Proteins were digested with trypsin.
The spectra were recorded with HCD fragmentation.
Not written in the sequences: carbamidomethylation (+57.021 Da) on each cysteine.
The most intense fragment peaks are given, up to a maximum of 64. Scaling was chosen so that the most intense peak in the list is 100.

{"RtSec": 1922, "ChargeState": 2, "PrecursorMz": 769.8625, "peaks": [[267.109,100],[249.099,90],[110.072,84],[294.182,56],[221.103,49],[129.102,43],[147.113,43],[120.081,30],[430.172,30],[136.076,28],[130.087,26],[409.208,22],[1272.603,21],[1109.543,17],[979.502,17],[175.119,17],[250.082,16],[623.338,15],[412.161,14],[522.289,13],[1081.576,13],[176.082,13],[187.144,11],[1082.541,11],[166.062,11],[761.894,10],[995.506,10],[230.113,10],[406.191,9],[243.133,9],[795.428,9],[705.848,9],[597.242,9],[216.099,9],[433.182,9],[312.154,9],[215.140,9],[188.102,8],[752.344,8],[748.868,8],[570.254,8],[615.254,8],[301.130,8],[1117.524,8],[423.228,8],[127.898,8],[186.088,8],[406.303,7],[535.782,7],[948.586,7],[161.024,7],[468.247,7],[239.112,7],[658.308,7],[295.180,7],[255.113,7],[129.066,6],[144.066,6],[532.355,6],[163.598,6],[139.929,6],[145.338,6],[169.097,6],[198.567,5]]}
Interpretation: EHYNAETATIDFK - near certain
Chemical formula: C68H99N17O24
Theoretical neutral mass: 1537.7049 Da
Intensity explained: 65%
Backbone bonds with an ion: 10 of 12
Neutral mass: 1537.710 Da
Peak annotations:
110.072 → Imm-H
120.081 → Imm-F
129.102 → y1-H2O
130.087 → y1-NH3
136.076 → Imm-Y
147.113 → y1
186.088 → internal-NA
187.144 → internal-TI-CO
215.140 → internal-TI
239.112 → a2
249.099 → b2-H2O
267.109 → b2
294.182 → y2
301.130 → internal-HY
409.208 → y3
412.161 → b3-H2O
430.172 → b3
522.289 → y4
597.242 → b5-H2O
615.254 → b5
623.338 → y5
795.428 → y7
995.506 → y9
1109.543 → y10
1272.603 → y11